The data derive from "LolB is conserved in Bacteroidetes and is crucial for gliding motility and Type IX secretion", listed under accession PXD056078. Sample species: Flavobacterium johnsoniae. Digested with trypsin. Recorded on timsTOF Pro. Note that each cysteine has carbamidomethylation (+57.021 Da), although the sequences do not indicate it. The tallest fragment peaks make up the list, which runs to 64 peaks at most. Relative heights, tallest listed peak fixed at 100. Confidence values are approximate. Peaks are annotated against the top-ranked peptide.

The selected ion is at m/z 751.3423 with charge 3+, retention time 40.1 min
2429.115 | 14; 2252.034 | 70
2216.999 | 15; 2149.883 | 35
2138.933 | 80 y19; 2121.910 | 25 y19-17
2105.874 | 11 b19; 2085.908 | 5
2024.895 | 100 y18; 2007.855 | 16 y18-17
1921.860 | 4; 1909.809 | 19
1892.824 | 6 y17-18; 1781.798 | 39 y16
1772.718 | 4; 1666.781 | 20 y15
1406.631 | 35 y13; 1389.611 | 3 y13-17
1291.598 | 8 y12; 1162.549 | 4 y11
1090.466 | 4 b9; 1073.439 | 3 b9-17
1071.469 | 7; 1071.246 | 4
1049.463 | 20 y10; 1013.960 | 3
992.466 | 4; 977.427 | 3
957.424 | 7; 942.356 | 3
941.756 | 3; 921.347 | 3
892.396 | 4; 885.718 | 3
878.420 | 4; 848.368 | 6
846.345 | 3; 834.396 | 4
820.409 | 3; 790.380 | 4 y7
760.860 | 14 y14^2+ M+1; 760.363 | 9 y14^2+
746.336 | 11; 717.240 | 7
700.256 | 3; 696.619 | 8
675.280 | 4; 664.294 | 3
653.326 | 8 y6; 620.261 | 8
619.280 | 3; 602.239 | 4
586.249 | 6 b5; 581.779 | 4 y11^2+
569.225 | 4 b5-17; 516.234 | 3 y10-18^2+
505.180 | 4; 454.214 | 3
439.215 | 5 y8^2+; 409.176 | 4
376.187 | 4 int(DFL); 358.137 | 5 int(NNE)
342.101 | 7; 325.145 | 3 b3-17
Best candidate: INNEDFLDEIGDSHFSSNAK
Estimated confidence: confident
PTMs: none
Explained intensity: 60%
Cleavages seen: 13 of 19
Taxon: Flavobacterium johnsoniae
Residues the ladder does not order: N3-E4, G11-D12, F15-A19